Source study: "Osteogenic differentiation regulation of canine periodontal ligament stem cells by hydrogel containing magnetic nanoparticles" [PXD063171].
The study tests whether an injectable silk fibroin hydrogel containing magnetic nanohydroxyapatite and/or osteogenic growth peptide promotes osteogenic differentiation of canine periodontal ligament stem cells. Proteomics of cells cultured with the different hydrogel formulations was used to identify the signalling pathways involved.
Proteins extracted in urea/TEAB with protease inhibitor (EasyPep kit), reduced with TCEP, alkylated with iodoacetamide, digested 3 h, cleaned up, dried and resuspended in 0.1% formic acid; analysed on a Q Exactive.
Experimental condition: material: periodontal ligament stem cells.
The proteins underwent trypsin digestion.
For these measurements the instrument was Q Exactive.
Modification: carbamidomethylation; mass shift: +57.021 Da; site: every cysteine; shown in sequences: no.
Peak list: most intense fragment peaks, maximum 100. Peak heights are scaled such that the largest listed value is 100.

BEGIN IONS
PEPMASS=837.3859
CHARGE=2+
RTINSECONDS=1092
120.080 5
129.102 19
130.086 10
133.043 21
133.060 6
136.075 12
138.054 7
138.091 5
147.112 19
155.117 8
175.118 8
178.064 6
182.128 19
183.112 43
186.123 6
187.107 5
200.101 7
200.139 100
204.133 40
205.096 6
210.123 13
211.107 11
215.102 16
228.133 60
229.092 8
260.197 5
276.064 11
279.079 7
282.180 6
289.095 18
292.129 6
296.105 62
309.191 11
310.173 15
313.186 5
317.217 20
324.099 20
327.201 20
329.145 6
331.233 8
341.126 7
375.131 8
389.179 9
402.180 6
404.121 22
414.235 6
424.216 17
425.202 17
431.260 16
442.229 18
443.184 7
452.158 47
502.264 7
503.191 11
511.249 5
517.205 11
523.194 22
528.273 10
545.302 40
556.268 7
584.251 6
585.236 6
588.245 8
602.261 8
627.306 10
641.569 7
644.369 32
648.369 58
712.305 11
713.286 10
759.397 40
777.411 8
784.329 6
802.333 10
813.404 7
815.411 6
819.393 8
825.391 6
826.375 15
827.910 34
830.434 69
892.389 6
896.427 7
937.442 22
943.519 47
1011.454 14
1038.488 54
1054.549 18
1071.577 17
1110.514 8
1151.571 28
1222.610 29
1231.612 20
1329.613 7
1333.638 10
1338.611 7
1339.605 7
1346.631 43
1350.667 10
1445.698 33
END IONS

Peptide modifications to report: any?
Modifications to report: none.

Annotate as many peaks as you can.
147.11 [y1 +K]; 260.20 [y2 +L]; 331.23 [y3 +A]; 648.37 [y6 +PGY]; 777.41 [y7 +E]; 937.44 [y8 +C]; 1038.49 [y9 +T]; 1151.57 [y10 +L]; 1222.61 [y11 +A]; 1350.67 [y12 +Q]; 324.10 [b2 +CY]; 452.16 [b3 +Q]; 523.19 [b4 +A]; 129.10 [y1-H2O]; 130.09 [y1-NH3]; 759.40 [y7-H2O]; 1333.64 [y12-NH3]; 133.04 [a1]; 296.11 [a2]; 292.13 [int. GYA]; 313.19 [int. QAL]; 389.18 [int. PGYA]; 414.24 [int. QALT]; 502.26 [int. PGYAL]; 136.08 [imm(Y)]

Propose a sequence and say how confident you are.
{"CYQALTCEPGYALK": 0.99}
Further peaks fit a co-eluting peptide: QVVDCQLADVNNIGK [z=2] - 204.13 [y2]; 228.13 [b2]; 317.22 [y3]; 327.20 [b3]; 431.26 [y4]; 442.23 [b4]; 545.30 [y5]; 602.26 [b5]; 644.37 [y6]; 830.43 [y8]; 943.52 [y9]; 1071.58 [y10]; 1231.61 [y11]; 1346.63 [y12]; 1445.70 [y13]